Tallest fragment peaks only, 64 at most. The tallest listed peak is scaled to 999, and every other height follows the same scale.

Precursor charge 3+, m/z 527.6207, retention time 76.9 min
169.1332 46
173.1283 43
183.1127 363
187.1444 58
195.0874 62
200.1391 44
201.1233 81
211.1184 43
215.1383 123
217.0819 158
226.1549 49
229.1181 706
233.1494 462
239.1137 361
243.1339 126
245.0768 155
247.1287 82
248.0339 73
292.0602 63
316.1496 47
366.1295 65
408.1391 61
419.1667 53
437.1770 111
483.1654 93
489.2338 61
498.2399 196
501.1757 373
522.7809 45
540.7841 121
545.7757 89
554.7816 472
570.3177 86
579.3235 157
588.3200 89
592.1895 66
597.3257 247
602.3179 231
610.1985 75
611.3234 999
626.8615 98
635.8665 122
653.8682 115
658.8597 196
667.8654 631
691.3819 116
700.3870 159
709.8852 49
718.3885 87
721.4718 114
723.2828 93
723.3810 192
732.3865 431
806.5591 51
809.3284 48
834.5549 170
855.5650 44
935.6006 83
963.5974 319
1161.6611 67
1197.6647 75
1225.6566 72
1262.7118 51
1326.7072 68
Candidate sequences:
#1 HTM[+15.9949]DPQLRLLLEV (near certain, 99%)
Formula: C69H117N19O21S | Calculated monoisotopic mass: 1579.8392 Da | Error: +0.7 ppm | Matched intensity: 55% | Backbone bonds with an ion: 8 of 12 | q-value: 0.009 | Protein: Fatty acid synthase (FASN, P49327) | Position in protein: 73-85
Annotation:
| m/z | ion |
|---|---|
| 247.1287 | y2 |
| 855.5650 | y7 |
| 239.1137 | b2 |
| 501.1757 | b4 |
| 498.2399 | b8(2+) |
| 554.7816 | b9(2+) |
| 611.3234 | b10(2+) |
| 667.8654 | b11(2+) |
| 732.3865 | b12(2+) |
| 229.1181 | y2-H2O |
| 437.1770 | b4-CH4SO |
| 483.1654 | b4-H2O |
| 489.2338 | b8-H2O(2+) |
| 545.7757 | b9-H2O(2+) |
| 602.3179 | b10-H2O(2+) |
| 658.8597 | b11-H2O(2+) |
| 723.3810 | b12-H2O(2+) |
| 211.1184 | a2 |
| 215.1383 | int. LE-CO |
| 243.1339 | int. LE |
| 721.4718 | int. PQLRLL |

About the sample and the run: organism=Homo sapiens. The sample: strain: LP-1; material: cell line MHC class I immunopeptides; extract: 35% acetonitrile C18 elution. The workflow contained no protease digestion step. These are HCD spectra acquired on Q Exactive.